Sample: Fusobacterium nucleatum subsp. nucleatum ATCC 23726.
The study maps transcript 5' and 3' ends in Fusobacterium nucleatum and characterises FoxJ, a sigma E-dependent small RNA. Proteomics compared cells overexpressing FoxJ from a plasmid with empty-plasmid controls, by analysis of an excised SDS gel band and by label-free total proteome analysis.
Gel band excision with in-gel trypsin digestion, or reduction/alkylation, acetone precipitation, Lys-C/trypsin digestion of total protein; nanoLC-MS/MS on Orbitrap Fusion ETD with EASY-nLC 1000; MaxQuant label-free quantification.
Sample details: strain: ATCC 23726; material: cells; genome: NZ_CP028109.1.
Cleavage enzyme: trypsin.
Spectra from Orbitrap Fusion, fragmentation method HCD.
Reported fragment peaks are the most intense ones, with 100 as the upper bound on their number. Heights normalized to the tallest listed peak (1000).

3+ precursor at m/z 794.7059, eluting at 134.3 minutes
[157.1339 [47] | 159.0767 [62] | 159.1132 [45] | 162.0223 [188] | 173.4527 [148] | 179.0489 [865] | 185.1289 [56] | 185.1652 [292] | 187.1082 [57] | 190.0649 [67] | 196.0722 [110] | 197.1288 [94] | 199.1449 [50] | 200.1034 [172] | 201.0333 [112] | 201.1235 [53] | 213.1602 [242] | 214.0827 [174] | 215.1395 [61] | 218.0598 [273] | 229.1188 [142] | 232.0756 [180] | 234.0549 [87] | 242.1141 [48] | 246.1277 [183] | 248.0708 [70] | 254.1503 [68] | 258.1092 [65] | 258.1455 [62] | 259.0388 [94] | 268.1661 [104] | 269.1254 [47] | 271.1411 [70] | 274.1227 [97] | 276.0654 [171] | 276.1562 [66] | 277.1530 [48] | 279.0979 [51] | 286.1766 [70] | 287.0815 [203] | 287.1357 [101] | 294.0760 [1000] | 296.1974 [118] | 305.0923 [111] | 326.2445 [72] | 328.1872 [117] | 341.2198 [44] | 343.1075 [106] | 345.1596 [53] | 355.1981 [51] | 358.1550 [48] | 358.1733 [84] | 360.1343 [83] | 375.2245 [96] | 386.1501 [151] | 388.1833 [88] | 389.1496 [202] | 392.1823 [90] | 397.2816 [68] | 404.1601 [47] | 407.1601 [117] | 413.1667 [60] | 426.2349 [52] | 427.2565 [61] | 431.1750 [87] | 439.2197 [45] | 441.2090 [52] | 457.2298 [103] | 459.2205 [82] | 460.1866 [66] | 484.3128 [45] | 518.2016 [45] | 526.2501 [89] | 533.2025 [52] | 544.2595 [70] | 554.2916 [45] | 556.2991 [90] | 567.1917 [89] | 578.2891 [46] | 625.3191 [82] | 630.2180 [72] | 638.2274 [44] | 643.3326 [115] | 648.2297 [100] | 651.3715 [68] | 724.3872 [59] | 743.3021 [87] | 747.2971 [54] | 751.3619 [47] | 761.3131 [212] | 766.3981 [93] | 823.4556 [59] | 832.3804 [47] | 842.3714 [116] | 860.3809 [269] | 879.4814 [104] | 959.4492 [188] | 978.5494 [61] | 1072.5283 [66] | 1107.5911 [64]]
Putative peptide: GC(+57.02)SVEDIVVLTAITSAQAC(+57.02)IDC(+57.02)
Match probability: 99%
Precursor error: +1.9 ppm
Matched intensity: 68%
Bonds covered: 14 of 21
Stretches of unproven order: G1-C2, T11-Q17
Matched peaks:
* 157.1339 = internal AI-CO
* 159.0767 = internal SA
* 159.1132 = internal SV-CO
* 179.0489 = y(1)
* 185.1289 = internal AI
* 185.1652 = internal IV-CO
* 187.1082 = internal SV
* 190.0649 = a(2)
* 197.1288 = internal LT-H2O
* 199.1449 = internal VV
* 200.1034 = internal AQ
* 201.1235 = internal VE-CO
* 213.1602 = internal IV
* 215.1395 = internal LT
* 218.0598 = b(2)
* 229.1188 = internal VE
* 232.0756 = internal AC(+57.02)
* 246.1277 = internal C(+57.02)I-CO
* 248.0708 = internal C(+57.02)S
* 268.1661 = internal LTA-H2O
* 269.1254 = internal SAQ-H2O
* 271.1411 = internal AQA
* 274.1227 = internal C(+57.02)I
* 276.0654 = y(2)-H2O
* 286.1766 = internal LTA
* 287.0815 = b(3)-H2O
* 287.1357 = internal SAQ
* 294.0760 = y(2)
* 305.0923 = b(3)
* 328.1872 = internal DIV
* 345.1596 = internal AC(+57.02)I
* 358.1733 = internal SAQA
* 360.1343 = internal QAC(+57.02)
* 386.1501 = b(4)-H2O
* 388.1833 = internal TSAQ
* 389.1496 = y(3)-H2O
* 404.1601 = b(4)
* 407.1601 = y(3)
* 427.2565 = internal DIVV
* 431.1750 = internal SVED
* 457.2298 = internal VEDI
* 460.1866 = internal AC(+57.02)ID
* 533.2025 = b(5)
* 567.1917 = y(4)
* 630.2180 = b(6)-H2O
* 638.2274 = y(5)
* 648.2297 = b(6)
* 743.3021 = b(7)-H2O
* 761.3131 = b(7)
* 842.3714 = b(8)-H2O
* 860.3809 = b(8)
* 959.4492 = b(9)
* 1072.5283 = b(10)